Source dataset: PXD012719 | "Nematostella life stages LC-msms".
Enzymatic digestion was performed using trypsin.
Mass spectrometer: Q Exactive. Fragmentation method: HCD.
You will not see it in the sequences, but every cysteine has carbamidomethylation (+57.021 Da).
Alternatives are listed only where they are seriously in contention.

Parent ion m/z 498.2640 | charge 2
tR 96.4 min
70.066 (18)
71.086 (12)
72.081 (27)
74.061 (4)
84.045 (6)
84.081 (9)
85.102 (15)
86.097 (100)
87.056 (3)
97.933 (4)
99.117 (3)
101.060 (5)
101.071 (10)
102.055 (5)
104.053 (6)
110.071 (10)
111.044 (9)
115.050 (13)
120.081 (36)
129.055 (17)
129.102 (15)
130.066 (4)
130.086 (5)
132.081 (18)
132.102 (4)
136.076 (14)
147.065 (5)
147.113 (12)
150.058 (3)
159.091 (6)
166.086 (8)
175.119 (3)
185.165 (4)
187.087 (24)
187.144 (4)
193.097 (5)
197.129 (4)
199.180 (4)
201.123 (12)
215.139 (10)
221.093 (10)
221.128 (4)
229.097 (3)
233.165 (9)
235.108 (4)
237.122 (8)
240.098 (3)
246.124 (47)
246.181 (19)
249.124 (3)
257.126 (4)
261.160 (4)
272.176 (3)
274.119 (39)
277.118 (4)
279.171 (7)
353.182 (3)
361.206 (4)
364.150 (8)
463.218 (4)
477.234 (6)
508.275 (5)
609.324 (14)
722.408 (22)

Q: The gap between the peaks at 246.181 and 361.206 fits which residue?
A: The separation is 115.025, consistent with aspartate (D) at residue mass 115.027.

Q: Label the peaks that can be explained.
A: y1 147.113; y2 246.181; y3 361.206; y4 508.275; y5 609.324; y6 722.408; b2 274.119; y1-H2O 129.102; y1-NH3 130.086; a2 246.124; int(IT-CO) 187.144; int(IT-H2O) 197.129; int(IT) 215.139; int(TF-CO) 221.128; int(TF) 249.124; int(TFD) 364.150; int(TFDV) 463.218; int(ITFD) 477.234; V immonium 72.081; T immonium 74.061; K-NH3 immonium 84.081; L/I immonium 86.097; F immonium 120.081; W immonium 159.091

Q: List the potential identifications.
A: SWITFDVK, 0.99

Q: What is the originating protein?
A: CUB domain-containing protein (NEMVEDRAFT_v1g232647, A7S3L6), residues 81 to 88.

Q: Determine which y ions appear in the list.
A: y1, y2, y3, y4, y5 and y6.

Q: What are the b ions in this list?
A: b2.